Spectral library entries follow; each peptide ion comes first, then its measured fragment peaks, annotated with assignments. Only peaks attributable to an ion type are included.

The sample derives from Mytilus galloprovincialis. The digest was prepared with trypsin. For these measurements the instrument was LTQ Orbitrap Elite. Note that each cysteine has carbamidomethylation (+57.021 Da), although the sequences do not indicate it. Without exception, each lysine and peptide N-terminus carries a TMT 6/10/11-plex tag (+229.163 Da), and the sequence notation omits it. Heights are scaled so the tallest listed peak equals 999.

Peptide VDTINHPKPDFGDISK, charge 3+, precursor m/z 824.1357
110.069 84 imm. H
230.170 999 tag ion
301.243 97 a1
329.239 89 b1
359.249 19 y1-NH3
376.275 121 y1
444.265 251 b2
463.306 153 y2
517.317 84 a3
532.205 69 PDFGD internal
545.313 260 b3
576.391 185 y3
592.372 19 HPK internal
630.401 98 a4
640.386 31 b4-H2O
658.396 221 b4
667.397 108 PKPD internal
691.413 25 y4
744.443 118 a5
748.439 66 y5
772.440 577 b5
881.503 167 a6
895.507 187 y6
909.498 179 b6
948.001 35 b13++
1107.587 447 y8
1363.800 92 b8
1561.897 131 y10
Reliability: 0.99

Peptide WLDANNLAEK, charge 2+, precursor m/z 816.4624
159.092 26 imm. W
230.170 999 tag ion
376.276 185 y1
388.254 201 a1
416.250 241 b1
487.308 16 y2-H2O
501.337 34 a2
505.318 112 y2
529.332 90 b2
576.355 104 y3
644.359 319 b3
687.400 14 a4
689.435 39 y4
715.397 53 b4
801.438 46 a5
803.480 54 y5
829.438 92 b5
915.490 55 a6
917.520 27 y6
943.485 110 b6
988.549 40 y7
1056.556 49 b7
1103.578 26 y8
1127.604 28 b8
1256.629 18 b9
Reliability: 0.99

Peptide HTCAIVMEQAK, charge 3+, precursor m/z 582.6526
101.071 36 imm. Q
102.055 25 imm. E
104.052 57 imm. M
110.071 68 imm. H
133.043 87 imm. C(cam)
230.170 845 tag ion
234.642 21 b2++
339.234 34 a1
367.229 204 b1
376.276 442 y1
447.313 484 y2
450.265 29 b2-H2O
468.278 165 b2
558.344 137 y3-NH3
575.372 269 y3
600.313 288 a3
610.295 105 b3-H2O
628.306 682 b3
671.349 329 a4
681.330 21 b4-H2O
687.388 56 y4-NH3
699.344 999 b4
704.414 246 y4
784.433 250 a5
812.428 348 b5
835.453 109 y5
883.497 30 a6
911.496 116 b6
Reliability: 0.99